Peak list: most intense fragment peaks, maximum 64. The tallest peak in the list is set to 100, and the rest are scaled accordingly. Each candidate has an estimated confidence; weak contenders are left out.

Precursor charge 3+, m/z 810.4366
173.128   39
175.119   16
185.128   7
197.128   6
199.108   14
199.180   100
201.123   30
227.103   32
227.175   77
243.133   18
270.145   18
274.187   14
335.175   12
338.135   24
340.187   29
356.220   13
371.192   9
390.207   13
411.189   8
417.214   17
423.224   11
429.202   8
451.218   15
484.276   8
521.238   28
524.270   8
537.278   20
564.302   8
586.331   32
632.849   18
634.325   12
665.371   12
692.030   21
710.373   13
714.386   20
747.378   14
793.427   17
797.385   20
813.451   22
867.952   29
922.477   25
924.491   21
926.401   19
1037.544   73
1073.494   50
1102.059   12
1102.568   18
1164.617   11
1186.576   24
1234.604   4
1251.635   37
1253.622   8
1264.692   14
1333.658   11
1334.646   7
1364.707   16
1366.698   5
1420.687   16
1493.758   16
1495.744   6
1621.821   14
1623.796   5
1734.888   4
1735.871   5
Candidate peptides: {"LLEPELLQEISEIEQKFNTR": 0.99}
PTMs: none
Molecular formula: C108H177N27O36
Monoisotopic mass: 2428.2850 Da
Error: +1.2 ppm
Intensity explained: 62%
Protein: E3 ubiquitin-protein ligase DTX3L (Dtx3l, Q3UIR3)
Measured neutral mass: 2428.288 Da
Order not shown by the fragments: P4-E5, E12-I13, N18-T19
Fragment matches: int. IS-CO 173.128; y1 175.119; int. EP-CO 199.108; a2 199.180; int. IS 201.123; int. EP 227.103; b2 227.175; int. LE 243.133; int. LEP 340.187; b3 356.220; int. LQE 371.192; y3 390.207; int. ELLQ 484.276; y4 537.278; b5-H2O 564.302; y5 665.371; y17+++ 692.030; int. PELLQE 710.373; y12++ 747.378; y6 793.427; y14++ 867.952; y7 922.477; y15++ 924.491; y17++ 1037.544; y18++ 1102.059; y18++ isotope 1102.568; y9 1164.617; y10-NH3 1234.604; y10 1251.635; y11 1364.707; y12 1493.758; y13 1621.821; y14 1734.888

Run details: The sample derives from Mus musculus. Sample conditions: material: nuclear extract; extract: GFP-trap immunoprecipitate. Digested with trypsin. Run on Q Exactive HF-X, fragmented with HCD.